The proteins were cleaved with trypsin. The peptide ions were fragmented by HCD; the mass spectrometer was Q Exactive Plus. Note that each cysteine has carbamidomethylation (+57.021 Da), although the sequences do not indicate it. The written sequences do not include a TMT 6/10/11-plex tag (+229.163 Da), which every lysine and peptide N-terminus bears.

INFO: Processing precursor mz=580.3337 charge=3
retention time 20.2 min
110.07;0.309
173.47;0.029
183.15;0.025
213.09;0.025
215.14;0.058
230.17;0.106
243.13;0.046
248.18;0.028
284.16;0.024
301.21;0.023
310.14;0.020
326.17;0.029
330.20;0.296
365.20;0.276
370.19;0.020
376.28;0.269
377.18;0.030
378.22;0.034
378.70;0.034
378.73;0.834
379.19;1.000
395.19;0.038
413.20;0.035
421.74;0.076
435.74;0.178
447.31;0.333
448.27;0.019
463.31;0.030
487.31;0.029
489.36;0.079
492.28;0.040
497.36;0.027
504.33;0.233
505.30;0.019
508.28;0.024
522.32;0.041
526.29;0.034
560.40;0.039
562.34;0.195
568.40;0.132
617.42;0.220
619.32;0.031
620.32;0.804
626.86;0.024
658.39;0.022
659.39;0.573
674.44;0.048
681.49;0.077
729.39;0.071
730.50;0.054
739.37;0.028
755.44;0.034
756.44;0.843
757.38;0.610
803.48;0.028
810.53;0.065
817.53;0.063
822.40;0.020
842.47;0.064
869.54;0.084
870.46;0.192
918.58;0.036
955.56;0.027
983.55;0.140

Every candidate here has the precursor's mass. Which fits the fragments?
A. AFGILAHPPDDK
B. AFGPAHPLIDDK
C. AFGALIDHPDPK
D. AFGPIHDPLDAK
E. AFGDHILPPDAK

E
Matching the b and y ions to the spectrum gives 4 for A, 4 for B, 4 for C, 6 for D and 18 for E.

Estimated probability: 99%
What each peak is: b5++ = 379.19, y5 = 756.44, y5++ = 378.73, b4 = 620.32, b5 = 757.38, y4 = 659.39, y2 = 447.31, immonium H = 110.07, y4++ = 330.20, y1 = 376.28, y3 = 562.34, b6 = 870.46, b6++ = 435.74, b7 = 983.55, intact tag = 230.17, y6 = 869.54, a5 = 729.39, a6 = 842.47, b7++ = 492.28, b5-H2O = 739.37, a7 = 955.56, int. PD = 213.09, b1 = 301.21, b5-H2O++ = 370.19, int. PPD = 310.14, b2 = 448.27, b3 = 505.30